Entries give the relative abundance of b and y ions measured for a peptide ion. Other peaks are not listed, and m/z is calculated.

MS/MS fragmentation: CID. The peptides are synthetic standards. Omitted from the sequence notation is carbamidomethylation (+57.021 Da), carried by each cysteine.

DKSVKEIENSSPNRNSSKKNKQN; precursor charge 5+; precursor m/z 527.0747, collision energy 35
[166.084, 0.2] (b3^2)
[195.111, 1.0] (y3^2)
[211.122, 0.2] (y5^3)
[244.129, 7.5] (b2)
[252.132, 0.4] (y4^2)
[261.119, 1.9] (y2)
[267.489, 0.2] (b7^3)
[279.666, 0.9] (b5^2)
[282.831, 1.0] (y7^3)
[311.842, 0.3] (y8^3)
[316.180, 6.5] (y5^2)
[331.161, 1.9] (b3)
[344.187, 2.7] (b6^2)
[348.517, 0.5] (b9^3)
[377.528, 2.7] (b10^3)
[380.227, 1.6] (y6^2)
[389.214, 1.3] (y3)
[400.729, 2.4] (b7^2)
[406.538, 1.0] (b11^3)
[423.743, 1.0] (y7^2)
[430.230, 5.2] (b4)
[465.251, 3.1] (b8^2)
[467.259, 3.0] (y8^2)
[472.255, 6.7] (y12^3)
[501.266, 100.0] (y13^3)
[503.257, 10.8] (y4)
[522.272, 0.1] (b9^2)
[528.937, 0.9] (b14^3)
[530.276, 2.0] (y14^3)
[558.325, 5.7] (b5)
[565.788, 3.0] (b10^2)
[566.952, 1.2] (b15^3)
[568.291, 49.8] (y15^3)
[595.962, 2.9] (b16^3)
[602.331, 0.5] (y10^2)
[609.304, 2.1] (b11^2)
[631.352, 8.4] (y5)
[649.000, 19.7] (y17^3)
[659.353, 1.6] (y11^2)
[667.671, 2.4] (b18^3)
[687.367, 6.5] (b6)
[707.879, 9.7] (y12^2)
[710.370, 4.9] (b19^3)
[734.712, 13.7] (y19^3)
[748.384, 0.8] (b20^3)
[751.395, 3.7] (y13^2)
[759.447, 1.8] (y6)
[767.735, 0.8] (y20^3)
[791.082, 2.3] (b21^3)
[792.902, 0.2] (b14^2)
[794.911, 2.3] (y14^2)
[796.746, 0.4] (y21^3)
[800.451, 2.8] (b7)
[833.768, 0.7] (b22^3)
[839.444, 0.1] (y22^3)
[846.479, 0.2] (y7)
[849.924, 0.6] (b15^2)
[851.933, 2.0] (y15^2)
[893.440, 0.9] (b16^2)
[916.454, 1.8] (y16^2)
[929.494, 1.2] (b8)
[933.511, 0.1] (y8)
[936.956, 2.2] (b17^2)
[1037.517, 0.3] (y18^2)
[1043.537, 0.2] (b9)
[1047.554, 0.1] (y9)
[1065.051, 0.1] (b19^2)
[1130.569, 0.1] (b10)
[1203.655, 0.1] (y10)
[1217.601, 0.1] (b11)
[1317.698, 0.1] (y11)

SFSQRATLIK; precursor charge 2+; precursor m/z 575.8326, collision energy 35
[235.108, 5.3] (b2)
[260.197, 14.5] (y2)
[273.186, 0.2] (y5^2)
[322.140, 0.8] (b3)
[339.172, 0.3] (b6^2)
[351.237, 0.3] (y6^2)
[373.281, 7.2] (y3)
[389.696, 2.0] (b7^2)
[415.266, 2.2] (y7^2)
[446.238, 5.0] (b8^2)
[450.198, 3.2] (b4)
[458.782, 17.4] (y8^2)
[474.329, 4.4] (y4)
[502.780, 3.1] (b9^2)
[532.317, 6.5] (y9^2)
[545.366, 6.2] (y5)
[606.299, 8.4] (b5)
[677.337, 6.5] (b6)
[701.467, 4.6] (y6)
[778.384, 18.7] (b7)
[829.525, 3.5] (y7)
[891.468, 87.7] (b8)
[916.557, 17.9] (y8)
[1004.552, 100.0] (b9)
[1063.626, 0.1] (y9)

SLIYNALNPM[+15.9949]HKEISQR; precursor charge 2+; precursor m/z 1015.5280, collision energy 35
[303.178, 1.0] (y2)
[314.207, 2.4] (b3)
[390.210, 13.6] (y3)
[477.271, 1.6] (b4)
[503.294, 20.2] (y4)
[522.766, 0.4] (y8^2)
[571.293, 3.3] (y9^2)
[591.314, 1.5] (b5)
[628.314, 2.0] (y10^2)
[632.336, 24.6] (y5)
[662.351, 12.7] (b6)
[684.856, 2.6] (y11^2)
[699.864, 0.6] (b12^2)
[720.375, 5.5] (y12^2)
[760.431, 27.1] (y6)
[764.385, 0.5] (b13^2)
[775.435, 6.5] (b7)
[777.396, 9.3] (y13^2)
[820.927, 0.7] (b14^2)
[858.928, 18.2] (y14^2)
[864.443, 0.5] (b15^2)
[889.478, 9.6] (b8)
[897.490, 24.9] (y7)
[915.470, 13.0] (y15^2)
[928.472, 1.8] (b16^2)
[972.012, 2.6] (y16^2)
[986.531, 10.1] (b9)
[1044.526, 3.2] (y8)
[1133.566, 1.8] (b10)
[1141.578, 100.0] (y9)
[1255.621, 45.3] (y10)
[1270.625, 7.0] (b11)
[1368.705, 17.7] (y11)
[1398.720, 10.4] (b12)
[1439.742, 7.0] (y12)
[1527.762, 6.0] (b13)
[1553.785, 5.9] (y13)
[1640.846, 10.8] (b14)
[1716.849, 2.5] (y14)
[1727.879, 1.1] (b15)
[1829.933, 0.3] (y15)
[1855.937, 3.5] (b16)

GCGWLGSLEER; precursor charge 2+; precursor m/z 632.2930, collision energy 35
[218.059, 3.1] (b2)
[275.081, 3.1] (b3)
[304.162, 7.4] (y2)
[402.217, 0.5] (y7^2)
[433.204, 30.8] (y3)
[461.160, 17.6] (b4)
[495.256, 1.1] (y8^2)
[523.767, 3.3] (y9^2)
[546.288, 27.9] (y4)
[574.244, 51.9] (b5)
[603.782, 4.8] (y10^2)
[690.342, 100.0] (y6)
[718.298, 1.9] (b7)
[803.426, 59.9] (y7)
[831.382, 3.9] (b8)
[960.424, 4.4] (b9)
[989.505, 7.4] (y8)
[1046.526, 29.7] (y9)
[1089.467, 2.6] (b10)
[1206.557, 0.1] (y10)

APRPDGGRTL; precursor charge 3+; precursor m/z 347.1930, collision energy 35
[132.102, 0.3] (y1)
[163.103, 0.5] (b3^2)
[169.097, 1.8] (b2)
[195.129, 0.1] (y3^2)
[211.629, 0.2] (b4^2)
[223.640, 0.3] (y4^2)
[252.150, 1.9] (y5^2)
[269.143, 4.9] (b5^2)
[297.653, 1.5] (b6^2)
[309.664, 1.6] (y6^2)
[325.198, 1.3] (b3)
[326.164, 0.7] (b7^2)
[358.190, 2.6] (y7^2)
[389.251, 0.4] (y3)
[404.215, 0.3] (b8^2)
[422.251, 0.1] (b4)
[436.241, 18.1] (y8^2)
[446.272, 2.4] (y4)
[454.738, 1.1] (b9^2)
[484.767, 100.0] (y9^2)
[503.294, 3.7] (y5)
[537.278, 1.2] (b5)
[594.299, 0.2] (b6)
[618.321, 0.6] (y6)
[715.373, 0.2] (y7)

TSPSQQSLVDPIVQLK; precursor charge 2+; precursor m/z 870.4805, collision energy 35
[260.197, 2.1] (y2)
[286.140, 0.2] (b3)
[373.172, 0.6] (b4)
[388.255, 9.6] (y3)
[487.324, 10.2] (y4)
[501.230, 3.2] (b5)
[512.824, 0.6] (y9^2)
[556.340, 0.7] (y10^2)
[600.408, 1.3] (y5)
[620.369, 0.3] (y11^2)
[629.289, 9.1] (b6)
[684.398, 4.4] (y12^2)
[697.461, 75.7] (y6)
[716.321, 3.9] (b7)
[727.914, 1.4] (y13^2)
[812.488, 100.0] (y7)
[819.957, 8.8] (y15^2)
[829.405, 15.3] (b8)
[911.556, 64.9] (y8)
[928.473, 33.3] (b9)
[1024.640, 22.3] (y9)
[1043.500, 44.2] (b10)
[1111.672, 41.0] (y10)
[1140.553, 0.1] (b11)
[1239.731, 19.5] (y11)
[1253.637, 9.0] (b12)
[1352.706, 17.3] (b13)
[1367.789, 2.7] (y12)
[1454.821, 1.8] (y13)
[1480.764, 5.2] (b14)
[1551.874, 1.1] (y14)
[1593.848, 5.4] (b15)

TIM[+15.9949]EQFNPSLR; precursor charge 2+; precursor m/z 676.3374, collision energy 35
[215.139, 1.5] (b2)
[288.203, 2.1] (y2)
[362.174, 4.8] (b3)
[367.203, 0.1] (y6^2)
[375.235, 4.0] (y3)
[431.233, 0.7] (y7^2)
[472.288, 79.0] (y4)
[491.217, 4.3] (b4)
[569.271, 100.0] (y9^2)
[586.331, 33.7] (y5)
[619.276, 16.3] (b5)
[625.814, 1.8] (y10^2)
[733.399, 38.6] (y6)
[766.344, 14.9] (b6)
[861.458, 14.4] (y7)
[880.387, 31.3] (b7)
[977.440, 2.2] (b8)
[990.500, 19.6] (y8)
[1064.472, 1.5] (b9)
[1137.536, 14.6] (y9)
[1177.556, 5.1] (b10)

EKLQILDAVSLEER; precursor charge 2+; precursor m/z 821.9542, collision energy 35
[258.145, 3.6] (b2)
[304.162, 9.9] (y2)
[371.229, 12.6] (b3)
[402.217, 0.5] (y7^2)
[433.204, 9.8] (y3)
[456.263, 0.8] (b8^2)
[499.287, 6.7] (b4)
[516.272, 1.8] (y9^2)
[546.288, 9.0] (y4)
[549.314, 2.8] (b10^2)
[612.372, 9.7] (b5)
[633.320, 60.6] (y5)
[636.843, 1.0] (y11^2)
[670.377, 1.0] (b12^2)
[693.385, 3.1] (y12^2)
[725.456, 15.9] (b6)
[732.389, 24.8] (y6)
[734.898, 2.9] (b13^2)
[757.433, 19.5] (y13^2)
[803.426, 79.0] (y7)
[840.483, 19.8] (b7)
[911.520, 6.7] (b8)
[918.453, 75.0] (y8)
[1010.588, 23.0] (b9)
[1031.537, 100.0] (y9)
[1097.620, 4.5] (b10)
[1144.621, 49.1] (y10)
[1210.704, 5.3] (b11)
[1272.679, 34.1] (y11)
[1339.747, 10.1] (b12)
[1385.763, 27.3] (y12)
[1468.789, 4.4] (b13)
[1513.858, 1.5] (y13)

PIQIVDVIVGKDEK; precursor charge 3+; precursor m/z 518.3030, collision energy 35
[147.113, 0.5] (y1)
[196.095, 0.2] (y3^2)
[211.144, 8.6] (b2)
[260.142, 0.9] (y4^2)
[276.155, 11.6] (y2)
[338.187, 5.8] (y6^2)
[339.203, 7.6] (b3)
[391.182, 2.5] (y3)
[394.729, 6.9] (y7^2)
[444.263, 12.7] (y8^2)
[452.287, 6.0] (b4)
[501.777, 6.6] (y9^2)
[551.311, 10.5] (y10^2)
[551.355, 10.5] (b5)
[576.299, 16.2] (y5)
[581.863, 0.8] (b11^2)
[607.853, 14.8] (y11^2)
[639.377, 50.5] (b12^2)
[666.382, 10.0] (b6)
[671.882, 100.0] (y12^2)
[675.367, 15.6] (y6)
[703.898, 2.8] (b13^2)
[728.424, 18.5] (y13^2)
[765.451, 13.9] (b7)
[788.451, 4.4] (y7)
[878.535, 7.1] (b8)
[887.520, 0.9] (y8)
[977.603, 1.7] (b9)
[1002.547, 1.5] (y9)
[1034.625, 0.5] (b10)
[1101.615, 1.2] (y10)
[1214.699, 0.6] (y11)

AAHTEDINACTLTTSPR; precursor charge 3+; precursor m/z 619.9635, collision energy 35
[175.119, 0.9] (y1)
[230.629, 0.1] (y4^2)
[255.619, 0.6] (b5^2)
[272.172, 19.0] (y2)
[280.140, 1.4] (b3)
[281.153, 0.5] (y5^2)
[313.132, 0.2] (b6^2)
[337.695, 2.3] (y6^2)
[359.204, 50.8] (y3)
[369.674, 0.6] (b7^2)
[381.188, 0.8] (b4)
[388.219, 3.0] (y7^2)
[426.696, 7.3] (b8^2)
[460.251, 48.6] (y4)
[462.215, 28.1] (b9^2)
[468.234, 13.1] (y8^2)
[503.753, 7.3] (y9^2)
[510.231, 1.9] (b5)
[542.230, 17.4] (b10^2)
[560.774, 5.9] (y10^2)
[561.299, 100.0] (y5)
[592.754, 29.7] (b11^2)
[625.258, 2.5] (b6)
[649.296, 41.1] (b12^2)
[674.383, 26.2] (y6)
[699.820, 48.5] (b13^2)
[738.342, 6.1] (b7)
[739.351, 3.5] (y13^2)
[750.343, 30.0] (b14^2)
[775.431, 28.1] (y7)
[793.859, 34.0] (b15^2)
[842.386, 1.4] (b16^2)
[852.385, 10.9] (b8)
[858.404, 0.3] (y15^2)
[893.923, 0.1] (y16^2)
[923.422, 10.9] (b9)
[935.461, 11.9] (y8)
[1006.499, 2.1] (y9)
[1083.452, 4.3] (b10)
[1120.542, 0.2] (y10)
[1184.500, 4.5] (b11)
[1297.584, 0.7] (b12)
[1348.653, 0.1] (y12)